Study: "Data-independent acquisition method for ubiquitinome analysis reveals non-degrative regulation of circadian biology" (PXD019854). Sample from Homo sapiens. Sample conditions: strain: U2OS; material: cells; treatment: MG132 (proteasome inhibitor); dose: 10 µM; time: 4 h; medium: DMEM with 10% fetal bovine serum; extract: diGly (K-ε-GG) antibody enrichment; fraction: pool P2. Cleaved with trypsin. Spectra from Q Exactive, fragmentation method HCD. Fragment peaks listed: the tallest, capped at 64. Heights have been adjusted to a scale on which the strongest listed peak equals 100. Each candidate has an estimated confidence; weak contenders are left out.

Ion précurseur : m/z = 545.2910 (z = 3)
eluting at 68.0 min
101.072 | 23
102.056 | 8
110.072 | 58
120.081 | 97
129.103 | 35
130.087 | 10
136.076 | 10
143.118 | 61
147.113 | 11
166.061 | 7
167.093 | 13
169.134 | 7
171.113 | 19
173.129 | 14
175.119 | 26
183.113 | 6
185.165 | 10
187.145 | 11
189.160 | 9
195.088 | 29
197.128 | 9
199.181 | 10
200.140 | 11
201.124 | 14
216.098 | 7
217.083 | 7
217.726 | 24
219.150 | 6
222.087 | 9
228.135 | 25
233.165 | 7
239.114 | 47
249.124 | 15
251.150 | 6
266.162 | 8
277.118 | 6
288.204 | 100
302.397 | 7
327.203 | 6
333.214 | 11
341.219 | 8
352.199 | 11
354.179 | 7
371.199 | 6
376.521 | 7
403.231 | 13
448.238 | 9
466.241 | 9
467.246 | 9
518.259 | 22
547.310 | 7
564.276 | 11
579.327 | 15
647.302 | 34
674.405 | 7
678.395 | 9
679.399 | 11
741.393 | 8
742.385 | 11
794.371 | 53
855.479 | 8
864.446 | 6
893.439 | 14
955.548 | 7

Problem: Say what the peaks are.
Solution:
175.119  y1
288.204  y2
403.231  y3
518.259  y4
647.302  y5
794.371  y6
893.439  y7
171.113  b2
143.118  a2
101.072  imm(Q)
102.056  imm(E)
120.081  imm(F)

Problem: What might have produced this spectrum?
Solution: GLQK(+114.04)SLVFEDDLR (99%)

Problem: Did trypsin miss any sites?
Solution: Missed sites: 0.

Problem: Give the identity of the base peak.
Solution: The annotation at m/z 288.204 is y2, which stands for the last 2 residues (LR), charge 1+.

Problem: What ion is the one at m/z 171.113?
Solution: That's b2 at m/z 171.113, in other words the first 2 residues (GL), charge 1+.

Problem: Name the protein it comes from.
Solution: Procollagen galactosyltransferase 1 (COLGALT1, Q8NBJ5), residues 427 to 439.